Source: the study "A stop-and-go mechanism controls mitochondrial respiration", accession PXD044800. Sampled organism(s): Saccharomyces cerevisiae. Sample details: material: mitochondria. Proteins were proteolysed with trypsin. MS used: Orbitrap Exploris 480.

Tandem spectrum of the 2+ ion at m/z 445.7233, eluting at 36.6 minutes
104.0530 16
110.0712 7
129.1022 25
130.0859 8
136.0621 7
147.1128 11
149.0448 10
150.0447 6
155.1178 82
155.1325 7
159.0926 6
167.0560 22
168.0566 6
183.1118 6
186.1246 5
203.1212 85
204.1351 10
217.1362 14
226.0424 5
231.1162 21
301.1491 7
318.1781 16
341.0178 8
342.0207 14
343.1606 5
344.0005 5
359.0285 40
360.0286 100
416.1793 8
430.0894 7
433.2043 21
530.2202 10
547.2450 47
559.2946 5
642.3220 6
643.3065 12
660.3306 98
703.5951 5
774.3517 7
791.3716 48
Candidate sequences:
* VMLNDNGK | almost certain, 99%
Mods: none
Elemental formula: C36H63N11O13S
Calculated monoisotopic mass: 889.4328 Da
Error: -0.8 ppm
Cleavages seen: 7 of 7
Protein: Mitochondrial inner membrane m-AAA protease component YTA12 (YTA12, P40341)
Position in protein: 234-241
Precursor neutral mass: 889.432 Da
Fragment assignments: y1 = 147.1128 | y2 = 204.1351 | y3 = 318.1781 | y4 = 433.2043 | y5 = 547.2450 | y6 = 660.3306 | y7 = 791.3716 | b2 = 231.1162 | y1-H2O = 129.1022 | y1-NH3 = 130.0859 | y2-H2O = 186.1246 | y3-NH3 = 301.1491 | y4-NH3 = 416.1793 | y5-NH3 = 530.2202 | y6-H2O = 642.3220 | y6-NH3 = 643.3065 | y7-NH3 = 774.3517 | a2 = 203.1212 | int(LND) = 343.1606 | immonium M = 104.0530